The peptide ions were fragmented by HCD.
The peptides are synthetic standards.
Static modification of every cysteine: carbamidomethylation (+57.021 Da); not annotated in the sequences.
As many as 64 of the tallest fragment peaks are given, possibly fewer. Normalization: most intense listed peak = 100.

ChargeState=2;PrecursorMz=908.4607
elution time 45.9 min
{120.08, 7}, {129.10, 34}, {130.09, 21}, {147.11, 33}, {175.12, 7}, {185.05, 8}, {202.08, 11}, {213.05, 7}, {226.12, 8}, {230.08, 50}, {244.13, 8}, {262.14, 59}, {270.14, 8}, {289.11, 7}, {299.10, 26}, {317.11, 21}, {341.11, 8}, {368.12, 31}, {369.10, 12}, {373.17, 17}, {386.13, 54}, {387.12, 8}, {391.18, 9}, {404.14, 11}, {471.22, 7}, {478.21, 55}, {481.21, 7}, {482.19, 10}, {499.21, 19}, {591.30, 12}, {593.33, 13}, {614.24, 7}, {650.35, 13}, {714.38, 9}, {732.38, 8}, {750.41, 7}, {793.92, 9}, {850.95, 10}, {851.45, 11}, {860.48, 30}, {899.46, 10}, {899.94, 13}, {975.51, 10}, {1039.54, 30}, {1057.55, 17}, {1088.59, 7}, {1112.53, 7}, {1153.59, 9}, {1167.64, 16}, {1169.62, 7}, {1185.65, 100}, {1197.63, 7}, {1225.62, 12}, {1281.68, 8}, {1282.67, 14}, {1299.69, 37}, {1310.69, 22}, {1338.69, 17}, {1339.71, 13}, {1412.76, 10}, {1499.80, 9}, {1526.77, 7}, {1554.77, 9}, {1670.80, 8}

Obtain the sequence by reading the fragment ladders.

A precursor at m/z 908.4607 with charge 2+ means a neutral mass of 1814.907 Da.

Start at 19.018 (water plus a proton) and follow the y series from the C-terminus:
y1 147.11: +128.09 = K
y2 262.14: +115.03 = D
y3 391.18: +129.04 = E
y4 478.21: +87.03 = S
y5 591.30: +113.09 = L/I
y7 860.48: +269.18 = tentatively L/I + R, order unknown
y8 975.51: +115.03 = D
y9 1088.59: +113.08 = L/I
y10 1185.65: +97.06 = P
y11 1299.69: +114.04 = N
y13 1499.80: +200.11 = tentatively L/I + S, or T + V, order unknown
MH+ exceeds the last y ion by 316.11, corresponding to tentatively C(+57.02) + R, order unknown

b series, read from the N-terminus, beginning at a proton (1.007):
b2 230.08: +229.07 = tentatively D + N, order unknown
b3 317.11: +87.03 = S
b4 404.14: +87.03 = S
b(n) 1112.53: +708.39 = residues not identified by this step
b(n) 1225.62: +113.09 = L/I
b(n) 1338.69: +113.07 = L/I
b(n) 1554.77: +216.08 = tentatively D + T, or E + S, order unknown
Last b -> MH+ - H2O (whole peptide): 243.13 = tentatively D + K, or R + S, order unknown

b 404.14 plus y 1299.69 differs from the neutral mass plus two protons by 113.09 = L/I
b 1112.53 plus y 860.48 differs from the neutral mass plus two protons by 156.09 = R

These steps get as far as {229.07}SSLNPLDRLLSEDK, leaving the gaps open. L = Leu or Ile.

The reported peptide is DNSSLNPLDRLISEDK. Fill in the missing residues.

Gap 229.07 -> DN (229.070)
The whole peptide comes to 1814.901 Da, against 1814.907 measured.

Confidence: high, 99%
Interpreted peaks: {"147.11": "y(1)", "262.14": "y(2)", "391.18": "y(3)", "478.21": "y(4)", "591.30": "y(5)", "860.48": "y(7)", "975.51": "y(8)", "1088.59": "y(9)", "1185.65": "y(10)", "593.33": "y(10)++", "1299.69": "y(11)", "650.35": "y(11)++", "1499.80": "y(13)", "750.41": "y(13)++", "793.92": "y(14)++", "850.95": "y(15)++", "230.08": "b(2)", "317.11": "b(3)", "404.14": "b(4)", "1112.53": "b(10)", "1225.62": "b(11)", "1338.69": "b(12)", "1554.77": "b(14)", "129.10": "y(1)-H2O", "130.09": "y(1)-NH3", "244.13": "y(2)-H2O", "373.17": "y(3)-H2O", "1167.64": "y(10)-H2O", "1281.68": "y(11)-H2O", "1282.67": "y(11)-NH3", "213.05": "b(2)-NH3", "299.10": "b(3)-H2O", "386.13": "b(4)-H2O", "499.21": "b(5)-H2O", "614.24": "b(6)-NH3", "202.08": "a(2)", "289.11": "a(3)", "1197.63": "a(11)", "1526.77": "a(14)", "899.46": "precursor-H2O++", "899.94": "precursor-NH3++", "851.45": "y(15)++ 13C"}